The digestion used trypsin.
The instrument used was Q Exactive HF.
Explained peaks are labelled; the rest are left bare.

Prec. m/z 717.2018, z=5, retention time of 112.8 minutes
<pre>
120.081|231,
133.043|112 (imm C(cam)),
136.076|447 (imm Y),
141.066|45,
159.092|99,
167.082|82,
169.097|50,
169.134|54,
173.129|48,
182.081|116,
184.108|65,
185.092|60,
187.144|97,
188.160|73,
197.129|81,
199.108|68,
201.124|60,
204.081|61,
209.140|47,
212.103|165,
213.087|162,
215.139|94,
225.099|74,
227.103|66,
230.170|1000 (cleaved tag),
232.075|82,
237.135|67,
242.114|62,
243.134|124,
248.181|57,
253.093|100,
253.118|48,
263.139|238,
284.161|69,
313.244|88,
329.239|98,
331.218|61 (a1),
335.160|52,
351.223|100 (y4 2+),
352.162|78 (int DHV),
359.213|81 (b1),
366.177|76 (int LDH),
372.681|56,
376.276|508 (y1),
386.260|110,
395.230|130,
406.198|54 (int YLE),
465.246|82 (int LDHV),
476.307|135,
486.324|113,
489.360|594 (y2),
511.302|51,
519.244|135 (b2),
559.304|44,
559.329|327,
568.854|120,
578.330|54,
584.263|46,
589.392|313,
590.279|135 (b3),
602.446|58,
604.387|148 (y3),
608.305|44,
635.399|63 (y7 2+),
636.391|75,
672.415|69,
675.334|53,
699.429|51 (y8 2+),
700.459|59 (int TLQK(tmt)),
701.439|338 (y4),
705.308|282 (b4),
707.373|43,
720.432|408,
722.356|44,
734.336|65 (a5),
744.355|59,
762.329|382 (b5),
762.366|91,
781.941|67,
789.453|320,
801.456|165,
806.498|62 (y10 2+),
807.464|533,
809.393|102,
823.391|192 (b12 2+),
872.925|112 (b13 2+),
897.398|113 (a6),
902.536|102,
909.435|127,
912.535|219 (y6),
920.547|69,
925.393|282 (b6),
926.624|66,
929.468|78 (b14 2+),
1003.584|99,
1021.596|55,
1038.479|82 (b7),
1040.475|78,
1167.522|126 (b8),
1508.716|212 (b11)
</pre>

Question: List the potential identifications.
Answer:
1. (tmt)-EC(cam)AN(deam)GYLELLDHVLLTLQK(tmt)PNPDLK(tmt) (very high)

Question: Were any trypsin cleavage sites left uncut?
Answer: Missed cleavages: none.